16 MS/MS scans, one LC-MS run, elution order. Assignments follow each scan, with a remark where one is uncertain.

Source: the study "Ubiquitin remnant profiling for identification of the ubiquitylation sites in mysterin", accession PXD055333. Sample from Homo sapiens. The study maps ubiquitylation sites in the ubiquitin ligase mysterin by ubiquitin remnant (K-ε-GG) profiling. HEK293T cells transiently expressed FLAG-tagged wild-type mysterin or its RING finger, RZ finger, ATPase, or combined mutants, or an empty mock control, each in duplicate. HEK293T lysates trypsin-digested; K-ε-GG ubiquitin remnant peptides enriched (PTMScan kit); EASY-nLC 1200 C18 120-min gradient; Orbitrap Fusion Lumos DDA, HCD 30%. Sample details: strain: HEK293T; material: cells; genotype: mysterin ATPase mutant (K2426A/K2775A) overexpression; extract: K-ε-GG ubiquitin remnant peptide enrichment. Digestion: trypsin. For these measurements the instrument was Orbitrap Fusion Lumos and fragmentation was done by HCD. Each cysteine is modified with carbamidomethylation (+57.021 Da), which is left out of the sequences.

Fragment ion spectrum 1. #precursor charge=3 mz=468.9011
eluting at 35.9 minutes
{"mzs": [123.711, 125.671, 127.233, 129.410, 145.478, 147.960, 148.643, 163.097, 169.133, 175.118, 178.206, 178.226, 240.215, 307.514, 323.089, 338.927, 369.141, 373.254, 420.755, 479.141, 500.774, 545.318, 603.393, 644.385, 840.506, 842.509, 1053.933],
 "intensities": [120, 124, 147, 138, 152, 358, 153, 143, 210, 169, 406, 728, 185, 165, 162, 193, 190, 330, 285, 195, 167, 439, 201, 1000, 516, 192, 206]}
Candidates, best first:
#1 ESTSCPVVQK[+114.0429]R (confidence 0.99)
PTMs: a diglycine remnant of ubiquitin on K10
Explained intensity: 35%
From protein: Nucleolar protein 11 (NOL11, Q9H8H0)
Residues: 574-584
Ions assigned: y1 175.118 | y3 545.318 | y4 644.385 | y6 840.506 | y6^2 420.755 | y7^2 500.774

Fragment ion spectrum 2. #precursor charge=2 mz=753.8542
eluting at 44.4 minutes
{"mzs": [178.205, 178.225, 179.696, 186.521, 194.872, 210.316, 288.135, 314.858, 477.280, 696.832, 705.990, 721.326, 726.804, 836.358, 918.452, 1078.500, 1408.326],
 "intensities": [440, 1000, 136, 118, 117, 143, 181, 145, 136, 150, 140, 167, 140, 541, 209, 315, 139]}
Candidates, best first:
#1 EWLK[+114.0429]DTCGANAK (confidence 0.90)
PTMs: a diglycine remnant of ubiquitin on K4
Explained intensity: 29%
From protein: Barrier-to-autointegration factor (BANF1, O75531)
Residues: 61-72
Ions assigned: y7 721.326 | y8 836.358 | y9 1078.500 | a2 288.135

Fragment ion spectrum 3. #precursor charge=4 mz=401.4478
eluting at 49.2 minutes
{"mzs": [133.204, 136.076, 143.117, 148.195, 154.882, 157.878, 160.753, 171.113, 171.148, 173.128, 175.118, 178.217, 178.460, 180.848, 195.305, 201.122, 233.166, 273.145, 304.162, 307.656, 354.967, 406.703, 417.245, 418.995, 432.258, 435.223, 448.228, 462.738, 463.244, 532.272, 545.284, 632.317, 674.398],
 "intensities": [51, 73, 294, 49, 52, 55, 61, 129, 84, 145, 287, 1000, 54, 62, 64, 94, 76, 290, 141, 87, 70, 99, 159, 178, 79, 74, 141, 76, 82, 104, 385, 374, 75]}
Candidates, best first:
#1 LFK[+114.0429]HNDMADLER (confidence 0.90)
PTMs: a diglycine remnant of ubiquitin on K3
Explained intensity: 17%
From protein: Serine palmitoyltransferase 1 (SPTLC1, O15269)
Residues: 208-219
Ions assigned: y1 175.118 | y2 304.162 | y3 417.245 | y4 532.272 | b6^2 435.223 | a2 233.166

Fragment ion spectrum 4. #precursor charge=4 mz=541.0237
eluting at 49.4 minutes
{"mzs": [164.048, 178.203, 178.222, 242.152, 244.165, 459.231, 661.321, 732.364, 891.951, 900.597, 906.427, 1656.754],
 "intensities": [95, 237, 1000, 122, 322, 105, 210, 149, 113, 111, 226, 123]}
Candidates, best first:
#1 LQQLKDETGELSSADEK[+114.0429]R (confidence 0.60)
Ions assigned: y4 661.321 | y5 732.364 | y7 906.427 | b2 242.152

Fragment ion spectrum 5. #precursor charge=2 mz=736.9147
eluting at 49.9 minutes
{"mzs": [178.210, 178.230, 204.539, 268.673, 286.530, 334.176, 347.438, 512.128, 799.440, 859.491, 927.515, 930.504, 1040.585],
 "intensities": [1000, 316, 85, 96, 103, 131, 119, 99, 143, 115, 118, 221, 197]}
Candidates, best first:
#1 GIYVIQAPK[+114.0429]GGQK (confidence 0.75)
#2 GIYVIQAPKGGQK[+114.0429] (confidence 0.15)
The peaks do not settle the modification site.
From protein: E3 ubiquitin-protein ligase RNF213 (RNF213, Q63HN8)
Residues: 1544-1556
Ions assigned (top candidate): y7 799.440 | y8 927.515 | y9 1040.585 | b3 334.176

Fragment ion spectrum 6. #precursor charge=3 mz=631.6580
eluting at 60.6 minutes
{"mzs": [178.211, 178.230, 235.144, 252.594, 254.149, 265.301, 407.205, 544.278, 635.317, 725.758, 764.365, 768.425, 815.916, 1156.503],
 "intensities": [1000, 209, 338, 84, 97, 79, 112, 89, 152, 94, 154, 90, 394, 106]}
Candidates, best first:
#1 YVPGVGNVTK[+114.0429]EEVTMR (confidence 0.90)
PTMs: a diglycine remnant of ubiquitin on K10
Explained intensity: 45%
From protein: E3 ubiquitin-protein ligase UBR1 (UBR1, Q8IWV7)
Residues: 755-770
Ions assigned: y3 407.205 | y5 635.317 | y6 764.365 | y14^2 815.916 | y14^3 544.278 | a2 235.144 | internal VPG 254.149

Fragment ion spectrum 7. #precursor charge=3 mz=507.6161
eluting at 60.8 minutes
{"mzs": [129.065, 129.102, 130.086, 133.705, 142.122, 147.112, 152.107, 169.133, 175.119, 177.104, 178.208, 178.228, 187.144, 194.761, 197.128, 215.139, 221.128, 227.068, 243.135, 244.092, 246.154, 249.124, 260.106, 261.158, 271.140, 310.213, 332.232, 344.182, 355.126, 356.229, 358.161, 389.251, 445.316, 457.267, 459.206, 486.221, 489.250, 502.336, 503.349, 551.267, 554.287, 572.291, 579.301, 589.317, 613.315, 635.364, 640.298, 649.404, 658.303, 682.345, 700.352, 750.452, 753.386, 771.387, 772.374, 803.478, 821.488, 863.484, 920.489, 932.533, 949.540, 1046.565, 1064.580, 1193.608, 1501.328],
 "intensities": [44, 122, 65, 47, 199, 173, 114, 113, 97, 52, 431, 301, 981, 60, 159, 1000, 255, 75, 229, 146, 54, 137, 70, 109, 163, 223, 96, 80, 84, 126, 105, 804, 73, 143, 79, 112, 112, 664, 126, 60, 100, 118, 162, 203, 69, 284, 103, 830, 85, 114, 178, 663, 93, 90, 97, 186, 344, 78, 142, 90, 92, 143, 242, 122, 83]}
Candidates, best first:
#1 LTLEDQATFIK[+114.0429]K (confidence 0.99)
PTMs: a diglycine remnant of ubiquitin on K11
Explained intensity: 71%
From protein: Dystroglycan 1 (DAG1, Q14118)
Residues: 783-794
Ions assigned: y1 147.112 | y2 389.251 | y3 502.336 | y4 649.404 | y5 750.452 | y6 821.488 | y7 949.540 | y8 1064.580 | y9 1193.608 | b2 215.139 | b4 457.267 | b5 572.291 | b6 700.352 | b7 771.387 | y1-H2O 129.102 | y1-NH3 130.086 | y6-H2O 803.478 | y7-NH3 932.533 | y8-H2O 1046.565 | b2-H2O 197.128 | b3-H2O 310.213 | b5-H2O 554.287 | b6-H2O 682.345 | b7-H2O 753.386 | a2 187.144 | internal TF-CO 221.128 | internal LE 243.135 | internal DQ 244.092 | internal TF 249.124 | internal FI 261.158 | internal TLE 344.182 | internal IK[+114.0429] 356.229 | internal LED 358.161 | internal TLED 459.206 | internal LEDQ 486.221

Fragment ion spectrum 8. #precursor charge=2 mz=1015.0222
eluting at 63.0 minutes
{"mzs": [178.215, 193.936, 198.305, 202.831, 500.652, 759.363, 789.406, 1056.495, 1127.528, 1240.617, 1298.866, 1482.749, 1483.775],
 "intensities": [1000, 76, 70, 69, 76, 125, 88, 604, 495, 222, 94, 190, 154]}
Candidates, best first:
#1 FAGASIK[+114.0429]IAPAEGPDVSER (confidence 0.90)
PTMs: a diglycine remnant of ubiquitin on K7
Explained intensity: 50%
From protein: Insulin-like growth factor 2 mRNA-binding protein 2 (IGF2BP2, Q9Y6M1)
Residues: 456-474
Ions assigned: y7 759.363 | y10 1056.495 | y11 1127.528 | y12 1240.617 | y13 1482.749

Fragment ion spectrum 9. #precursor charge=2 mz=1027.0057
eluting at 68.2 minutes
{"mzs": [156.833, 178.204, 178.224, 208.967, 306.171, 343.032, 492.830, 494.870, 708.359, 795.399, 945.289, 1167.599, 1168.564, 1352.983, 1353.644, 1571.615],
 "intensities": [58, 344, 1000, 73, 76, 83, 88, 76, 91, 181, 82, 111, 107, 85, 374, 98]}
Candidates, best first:
#1 ITNEK[+114.0429]GECIVSDFTIGR (confidence 0.90)
PTMs: a diglycine remnant of ubiquitin on K5
Explained intensity: 26%
From protein: Nuclear pore complex protein Nup98-Nup96 (NUP98, P52948)
Residues: 753-769
Ions assigned: y6 708.359 | y7 795.399 | y10 1167.599 | y12 1353.644

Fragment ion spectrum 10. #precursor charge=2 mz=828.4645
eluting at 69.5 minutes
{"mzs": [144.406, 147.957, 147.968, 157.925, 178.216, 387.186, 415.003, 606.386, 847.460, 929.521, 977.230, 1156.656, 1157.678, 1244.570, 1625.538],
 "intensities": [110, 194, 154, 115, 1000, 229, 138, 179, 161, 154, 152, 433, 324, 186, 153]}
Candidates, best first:
#1 SLGEIPIVESEIK[+114.0429]K (confidence 0.55)
Ions assigned: y6 847.460 | y9 1156.656 | b4 387.186

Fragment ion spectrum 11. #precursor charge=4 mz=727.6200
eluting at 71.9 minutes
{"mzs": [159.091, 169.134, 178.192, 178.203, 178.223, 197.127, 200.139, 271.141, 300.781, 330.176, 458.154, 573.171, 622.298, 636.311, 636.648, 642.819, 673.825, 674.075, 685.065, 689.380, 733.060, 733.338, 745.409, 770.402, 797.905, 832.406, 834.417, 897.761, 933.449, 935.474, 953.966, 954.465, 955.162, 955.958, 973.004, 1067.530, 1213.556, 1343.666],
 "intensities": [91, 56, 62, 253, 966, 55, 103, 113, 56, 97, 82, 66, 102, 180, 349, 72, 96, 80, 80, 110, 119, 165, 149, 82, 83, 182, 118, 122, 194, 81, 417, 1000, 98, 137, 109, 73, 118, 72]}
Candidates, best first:
#1 SK[+114.0429]IVGAPMHDLLLWNNATVTTCHSK (confidence 0.60)
Ions assigned: y6 733.338 | y7 832.406 | y8 933.449 | b2 330.176 | b13^2 745.409 | Imm-W 159.091

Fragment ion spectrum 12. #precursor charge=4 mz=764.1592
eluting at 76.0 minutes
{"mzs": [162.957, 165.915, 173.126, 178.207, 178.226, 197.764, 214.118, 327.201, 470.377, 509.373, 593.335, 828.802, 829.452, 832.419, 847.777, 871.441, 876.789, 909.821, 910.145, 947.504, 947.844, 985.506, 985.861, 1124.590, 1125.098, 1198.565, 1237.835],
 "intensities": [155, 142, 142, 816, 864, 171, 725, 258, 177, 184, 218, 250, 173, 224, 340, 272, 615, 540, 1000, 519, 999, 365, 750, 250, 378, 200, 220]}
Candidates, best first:
#1 VNLVSGHVK[+114.0429]TQLIAHDKEVYDIAFSR (confidence 0.85)
PTMs: a diglycine remnant of ubiquitin on K9
Explained intensity: 52%
From protein: DDB1- and CUL4-associated factor 7 (DCAF7, P61962)
Residues: 159-184
Ions assigned: y5 593.335 | y7 871.441 | y14^2 832.419 | y18^2 1124.590 | y21^3 847.777 | y22^3 876.789 | y23^3 909.821 | y24^3 947.504 | y25^3 985.506 | b2 214.118 | b3 327.201 | y24^3 M+1 947.844 | y18^2 M+1 1125.098

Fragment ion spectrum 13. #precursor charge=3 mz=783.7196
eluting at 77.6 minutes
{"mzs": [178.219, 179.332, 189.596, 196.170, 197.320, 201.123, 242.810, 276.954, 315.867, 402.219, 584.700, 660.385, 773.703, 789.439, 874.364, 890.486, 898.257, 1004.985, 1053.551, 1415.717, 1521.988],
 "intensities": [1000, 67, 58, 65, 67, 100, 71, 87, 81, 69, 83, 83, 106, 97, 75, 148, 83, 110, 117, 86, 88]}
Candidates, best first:
#1 EVLK[+114.0429]EHEWMYTEALESLK (confidence 0.60)
Ions assigned: y6 660.385 | y7 789.439 | y8 890.486 | y9 1053.551 | a2 201.123

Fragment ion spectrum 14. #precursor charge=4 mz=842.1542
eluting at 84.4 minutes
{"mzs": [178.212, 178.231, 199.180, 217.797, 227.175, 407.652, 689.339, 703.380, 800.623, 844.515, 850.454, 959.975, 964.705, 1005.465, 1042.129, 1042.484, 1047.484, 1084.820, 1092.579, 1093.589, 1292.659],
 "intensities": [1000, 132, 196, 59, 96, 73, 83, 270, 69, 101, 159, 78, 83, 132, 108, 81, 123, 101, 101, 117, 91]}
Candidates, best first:
#1 ILQEYVEHQVDDAM[+15.9949]MANAAQK[+114.0429]FPFNTPK (confidence 0.30)
#2 ILQEYVEHQVDDAMM[+15.9949]ANAAQK[+114.0429]FPFNTPK (confidence 0.30)
The peaks do not settle the modification site.
Ions assigned (top candidate): y6 703.380 | y7 850.454 | y8 1092.579 | y27^3 1084.820 | b2 227.175 | a2 199.180 | y8 M+1 1093.589

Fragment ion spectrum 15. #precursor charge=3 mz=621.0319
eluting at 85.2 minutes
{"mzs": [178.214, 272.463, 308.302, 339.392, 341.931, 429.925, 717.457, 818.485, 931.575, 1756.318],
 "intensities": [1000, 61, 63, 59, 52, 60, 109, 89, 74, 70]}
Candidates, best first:
#1 LK[+114.0429]FPSGSVLTGTLSVLK (confidence 0.60)
Ions assigned: y7 717.457 | y8 818.485 | y9 931.575

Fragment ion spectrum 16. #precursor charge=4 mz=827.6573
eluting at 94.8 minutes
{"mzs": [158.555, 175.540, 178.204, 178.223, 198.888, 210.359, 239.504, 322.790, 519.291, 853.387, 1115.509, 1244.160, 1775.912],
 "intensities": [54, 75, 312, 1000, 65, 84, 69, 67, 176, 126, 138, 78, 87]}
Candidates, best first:
#1 DRFDGYVFLDNK[+114.0429]GQEYPAIVEFAPFQK (confidence 0.60)
Ions assigned: y4 519.291 | b7 853.387 | b18^2 1115.509